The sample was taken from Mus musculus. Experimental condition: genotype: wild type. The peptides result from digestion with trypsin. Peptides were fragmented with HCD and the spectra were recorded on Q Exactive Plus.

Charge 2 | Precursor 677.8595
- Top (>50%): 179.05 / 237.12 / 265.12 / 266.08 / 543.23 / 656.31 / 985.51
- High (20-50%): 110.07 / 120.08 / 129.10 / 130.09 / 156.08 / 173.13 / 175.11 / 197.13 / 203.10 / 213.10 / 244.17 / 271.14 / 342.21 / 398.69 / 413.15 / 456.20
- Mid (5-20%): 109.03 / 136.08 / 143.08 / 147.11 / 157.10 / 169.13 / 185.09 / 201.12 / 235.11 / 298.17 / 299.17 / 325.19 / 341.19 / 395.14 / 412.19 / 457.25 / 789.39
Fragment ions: y1 147.11; y3 341.19; y7 789.39; y9 985.51; b2 143.08; b4 271.14; y1-H2O 129.10; y1-NH3 130.09; immonium H 110.07; immonium Y 136.08
Rank 1: AAAGVPVVEGYHGK
Confidence in the match: 80%